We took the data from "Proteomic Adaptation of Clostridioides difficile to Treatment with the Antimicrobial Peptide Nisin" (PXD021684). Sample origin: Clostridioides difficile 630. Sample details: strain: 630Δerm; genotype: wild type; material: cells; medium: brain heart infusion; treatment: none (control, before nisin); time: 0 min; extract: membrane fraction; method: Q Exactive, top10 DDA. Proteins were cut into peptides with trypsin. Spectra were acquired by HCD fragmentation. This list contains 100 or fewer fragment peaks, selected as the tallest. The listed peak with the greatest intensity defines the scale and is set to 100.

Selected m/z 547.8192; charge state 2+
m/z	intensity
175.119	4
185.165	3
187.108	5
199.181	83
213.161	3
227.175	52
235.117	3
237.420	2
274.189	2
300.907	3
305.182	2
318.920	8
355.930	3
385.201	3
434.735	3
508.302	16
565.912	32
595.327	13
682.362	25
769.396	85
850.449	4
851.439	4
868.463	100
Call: LIVSSSPHVR
Match confidence: 99%
Formula: C48H83N15O14; Theoretical neutral mass: 1093.6244 Da; Mass error: -0.5 ppm; Explained intensity: 89%; Bonds covered: 7 of 9; Protein match: Ion-translocating oxidoreductase complex subunit D (rnfD, Q18B00); Organism: Clostridioides difficile; Stretches of unproven order: P7-H8
Labelled peaks:
y8	868.463
y7	769.396
a2	199.181
b2	227.175
y6	682.362
y4	508.302
y5	595.327
internal VS	187.108
y1	175.119
y8-H2O	850.449
y8-NH3	851.439
y8²⁺	434.735
internal IV-CO	185.165
internal PH	235.117
y7²⁺	385.201
internal IV	213.161
y2	274.189